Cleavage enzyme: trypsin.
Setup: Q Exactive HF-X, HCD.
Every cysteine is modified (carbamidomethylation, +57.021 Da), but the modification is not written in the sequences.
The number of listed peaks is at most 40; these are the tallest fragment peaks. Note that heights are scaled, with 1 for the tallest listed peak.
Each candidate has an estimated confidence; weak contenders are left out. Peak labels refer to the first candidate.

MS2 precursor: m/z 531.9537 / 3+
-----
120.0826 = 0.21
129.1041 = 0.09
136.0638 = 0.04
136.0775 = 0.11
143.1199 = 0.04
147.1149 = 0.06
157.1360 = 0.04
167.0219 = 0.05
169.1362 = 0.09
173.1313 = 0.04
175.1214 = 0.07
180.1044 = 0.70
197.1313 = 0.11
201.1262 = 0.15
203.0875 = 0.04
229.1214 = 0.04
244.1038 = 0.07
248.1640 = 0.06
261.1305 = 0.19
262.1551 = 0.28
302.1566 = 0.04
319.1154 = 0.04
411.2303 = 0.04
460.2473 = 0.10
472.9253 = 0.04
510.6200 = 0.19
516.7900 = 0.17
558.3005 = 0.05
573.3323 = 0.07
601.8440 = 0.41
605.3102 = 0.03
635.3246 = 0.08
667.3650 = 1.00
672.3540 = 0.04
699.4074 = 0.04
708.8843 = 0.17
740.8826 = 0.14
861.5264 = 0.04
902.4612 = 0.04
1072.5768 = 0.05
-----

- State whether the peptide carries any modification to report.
  Affirmative: oxidation on M2.

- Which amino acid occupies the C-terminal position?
  Arginine [R].

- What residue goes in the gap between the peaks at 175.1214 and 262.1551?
  Measured gap 87.0337 versus residue mass 87.0320: a match to serine (S).

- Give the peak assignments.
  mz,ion
667.3650,y12^2+
601.8440,y11^2+
262.1551,y2
120.0826,immonium F
261.1305,b2
510.6200,parent-CH4SO^3+
708.8843,y13-CH4SO^2+
516.7900,y9^2+
740.8826,y13^2+
197.1313,b2-CH4SO
460.2473,y8^2+
635.3246,y5
175.1214,y1
573.3323,y10^2+
302.1566,int. MGI
902.4612,y8-NH3

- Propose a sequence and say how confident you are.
  - LM[Oxidation]MGILAGRPFESR (high)

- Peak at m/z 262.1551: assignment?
  That's y2 at m/z 262.1551, in other words the last 2 residues (SR), charge 1+.

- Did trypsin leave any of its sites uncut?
  Count: 0.